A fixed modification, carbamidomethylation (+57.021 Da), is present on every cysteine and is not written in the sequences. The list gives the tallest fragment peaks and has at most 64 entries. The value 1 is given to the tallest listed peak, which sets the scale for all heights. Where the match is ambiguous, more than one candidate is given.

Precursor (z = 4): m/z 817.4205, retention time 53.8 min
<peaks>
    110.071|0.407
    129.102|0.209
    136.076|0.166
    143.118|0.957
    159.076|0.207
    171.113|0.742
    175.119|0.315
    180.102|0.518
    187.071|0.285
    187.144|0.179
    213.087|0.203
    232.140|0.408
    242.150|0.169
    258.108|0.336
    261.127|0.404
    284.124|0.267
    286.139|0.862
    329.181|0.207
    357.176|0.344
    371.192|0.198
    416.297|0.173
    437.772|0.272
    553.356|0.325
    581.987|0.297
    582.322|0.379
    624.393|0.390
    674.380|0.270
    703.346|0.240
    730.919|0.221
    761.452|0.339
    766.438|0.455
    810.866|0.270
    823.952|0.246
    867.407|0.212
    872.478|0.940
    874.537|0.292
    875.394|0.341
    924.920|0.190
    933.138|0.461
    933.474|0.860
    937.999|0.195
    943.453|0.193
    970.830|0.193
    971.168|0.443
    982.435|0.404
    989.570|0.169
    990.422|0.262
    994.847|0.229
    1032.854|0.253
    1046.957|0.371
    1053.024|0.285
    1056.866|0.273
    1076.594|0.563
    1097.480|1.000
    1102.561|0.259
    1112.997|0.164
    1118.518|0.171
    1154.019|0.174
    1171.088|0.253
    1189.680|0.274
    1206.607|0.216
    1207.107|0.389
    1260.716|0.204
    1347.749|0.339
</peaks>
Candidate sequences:
1) VADALTNAVAHVDDMPN[Deamidated]ALSALSDLHAHKLR (99%)
PTMs: deamidation on N17; Formula: C140H228N42O46S; Calculated monoisotopic mass: 3265.6514 Da; Error: +0.5 ppm; Matched intensity: 71%; Bond coverage: 24 of 30; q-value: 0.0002; From protein: Hemoglobin subunit alpha (HBA1, P69905); Position in protein: 63-93; Protein's organism: Homo sapiens; Measured neutral mass: 3265.653 Da; Order taken from the database: V1-A2, T6-V9, K29-L30
Peak annotations:
143.118 → a2
872.478 → y16^2+
286.139 → b3
933.474 → y26^3+ 13C
171.113 → b2
1076.594 → y9
933.138 → y26^3+
766.438 → y14^2+
971.168 → y27^3+ 13C
110.071 → imm(H)
624.393 → y5
1207.107 → y22^2+ 13C
582.322 → y16^3+ 13C
357.176 → b4
1347.749 → y12
761.452 → y6
258.108 → ADA internal
553.356 → y4
175.119 → y1
581.987 → y16^3+
874.537 → y7
187.071 → AD internal
1053.024 → y19^2+
1189.680 → y10
437.772 → y7^2+
674.380 → y12^2+
284.124 → PN[Deamidated]A internal
1102.561 → y20^2+
1171.088 → y21^2+
1032.854 → y29^3+
823.952 → y15^2+
730.919 → y13^2+
1206.607 → y22^2+
329.181 → a4
159.076 → SA internal
1260.716 → y11
213.087 → PN[Deamidated] internal
371.192 → ADAL internal
937.999 → y17^2+
970.830 → y27^3+
416.297 → y3
989.570 → y8
242.150 → AVA internal

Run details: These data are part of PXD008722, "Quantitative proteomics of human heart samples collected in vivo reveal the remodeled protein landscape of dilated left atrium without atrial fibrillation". In terms of species, the sample is from Homo sapiens. The sample: material: right atrium biopsy; clinical group: mitral valve regurgitation; fraction: 4. Protease used: trypsin. MS2 spectra: HCD, acquired on Q Exactive.